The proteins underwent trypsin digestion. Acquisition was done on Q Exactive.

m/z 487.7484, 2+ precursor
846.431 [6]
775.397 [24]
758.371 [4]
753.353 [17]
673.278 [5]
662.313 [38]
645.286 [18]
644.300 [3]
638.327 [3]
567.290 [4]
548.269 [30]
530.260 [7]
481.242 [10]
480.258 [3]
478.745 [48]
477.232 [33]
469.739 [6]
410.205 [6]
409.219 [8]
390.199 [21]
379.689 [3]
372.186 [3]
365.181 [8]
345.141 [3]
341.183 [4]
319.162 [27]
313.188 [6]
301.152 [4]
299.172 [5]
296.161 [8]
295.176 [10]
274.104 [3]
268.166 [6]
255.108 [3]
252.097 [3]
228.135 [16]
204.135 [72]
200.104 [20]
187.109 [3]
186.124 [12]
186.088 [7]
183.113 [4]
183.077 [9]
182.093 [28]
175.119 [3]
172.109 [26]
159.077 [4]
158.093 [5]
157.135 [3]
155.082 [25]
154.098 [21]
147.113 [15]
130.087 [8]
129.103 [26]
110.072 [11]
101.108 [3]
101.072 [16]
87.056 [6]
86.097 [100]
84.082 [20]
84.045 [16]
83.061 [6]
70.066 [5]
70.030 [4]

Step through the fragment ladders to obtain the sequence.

The uncharged mass of the precursor at m/z 487.7484 (2+) is 973.482 Da.

We read the y series from the C-terminus, starting from water plus a proton (19.018):
y1 147.113: +128.095 = K
y2 204.135: +57.022 = G
y3 319.162: +115.027 = D
y4 390.199: +71.037 = A
y5 477.232: +87.033 = S
y6 548.269: +71.037 = A
y7 662.313: +114.044 = N
y8 775.397: +113.084 = L/I
y9 846.431: +71.034 = A
Whole peptide (MH+) minus the last y ion: 128.06 = Q

Series: b; read from: N-terminus; start: a proton (1.007):
b2 200.104: +199.097 = a gap that could be A + Q
b3 313.188: +113.084 = L/I

Match: QALNASADGK, calculated mass 973.483 Da. The steps do not tell L from I, so the letters chosen there are not shown by the ladders.

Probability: 0.99
Labelled peaks:
m/z 147.113: y1
m/z 204.135: y2
m/z 319.162: y3
m/z 390.199: y4
m/z 477.232: y5
m/z 548.269: y6
m/z 662.313: y7
m/z 775.397: y8
m/z 846.431: y9
m/z 200.104: b2
m/z 313.188: b3
m/z 129.103: y1-H2O
m/z 130.087: y1-NH3
m/z 186.124: y2-H2O
m/z 187.109: y2-NH3
m/z 301.152: y3-H2O
m/z 372.186: y4-H2O
m/z 530.260: y6-H2O
m/z 644.300: y7-H2O
m/z 645.286: y7-NH3
m/z 758.371: y8-NH3
m/z 379.689: y8-NH3 2+
m/z 182.093: b2-H2O
m/z 183.077: b2-NH3
m/z 295.176: b3-H2O
m/z 296.161: b3-NH3
m/z 409.219: b4-H2O
m/z 410.205: b4-NH3
m/z 480.258: b5-H2O
m/z 481.242: b5-NH3
m/z 567.290: b6-H2O
m/z 638.327: b7-H2O
m/z 753.353: b8-H2O
m/z 101.072: a1
m/z 172.109: a2
m/z 478.745: precursor-H2O 2+
m/z 158.093: internal NA-CO
m/z 159.077: internal AS
m/z 186.088: internal NA
m/z 228.135: internal LN
m/z 274.104: internal SAD
m/z 299.172: internal ALN
m/z 345.141: internal ASAD
m/z 84.045: immonium Q-NH3
m/z 84.082: immonium K-NH3
m/z 86.097: immonium L/I
m/z 87.056: immonium N
m/z 101.108: immonium K